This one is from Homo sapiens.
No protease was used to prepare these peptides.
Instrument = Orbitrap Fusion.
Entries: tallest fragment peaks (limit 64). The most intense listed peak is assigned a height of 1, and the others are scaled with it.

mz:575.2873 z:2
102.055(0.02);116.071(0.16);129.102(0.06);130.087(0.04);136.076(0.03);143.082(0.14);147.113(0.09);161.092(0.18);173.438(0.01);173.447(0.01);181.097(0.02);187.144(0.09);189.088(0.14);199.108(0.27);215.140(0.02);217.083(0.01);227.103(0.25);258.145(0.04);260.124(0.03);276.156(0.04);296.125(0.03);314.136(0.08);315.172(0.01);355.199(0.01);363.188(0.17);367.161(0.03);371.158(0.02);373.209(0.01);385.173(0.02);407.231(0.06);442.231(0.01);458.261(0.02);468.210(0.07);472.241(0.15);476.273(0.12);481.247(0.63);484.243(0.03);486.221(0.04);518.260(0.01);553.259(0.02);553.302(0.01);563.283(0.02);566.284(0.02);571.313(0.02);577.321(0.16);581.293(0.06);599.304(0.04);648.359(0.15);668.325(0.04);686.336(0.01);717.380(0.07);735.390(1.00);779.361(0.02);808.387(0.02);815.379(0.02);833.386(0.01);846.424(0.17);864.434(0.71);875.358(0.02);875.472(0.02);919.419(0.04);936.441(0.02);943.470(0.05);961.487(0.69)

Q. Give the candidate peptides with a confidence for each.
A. STPESATLSEK
Estimated confidence: almost certain

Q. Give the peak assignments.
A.
- imm. E, 102.055
- y1-H2O+, 129.102
- y1-NH3+, 130.087
- y1+, 147.113
- a2+, 161.092
- int. TP-H2O, 181.097
- int. TL-CO, 187.144
- b2+, 189.088
- int. TP, 199.108
- int. TL, 215.140
- int. ES, 217.083
- int. PE, 227.103
- a3+, 258.145
- int. SAT, 260.124
- y2+, 276.156
- int. PES-H2O, 296.125
- int. PES, 314.136
- y3+, 363.188
- int. SATL, 373.209
- int. PESA, 385.173
- y4-H2O+, 458.261
- y9-H2O++, 472.241
- y4+, 476.273
- y9++, 481.247
- int. PESAT, 486.221
- p-H2O++, 566.284
- y5+, 577.321
- int. PESATL, 599.304
- y6+, 648.359
- y7-H2O+, 717.380
- y7+, 735.390
- y8-H2O+, 846.424
- y8+, 864.434
- y9-H2O+, 943.470
- y9+, 961.487

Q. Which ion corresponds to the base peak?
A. mz=735.390; ion=y7+; description=the last 7 residues (SATLSEK), charge 1+

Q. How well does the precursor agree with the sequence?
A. The theoretical m/z is 575.2853, which gives an error of +3.4 ppm.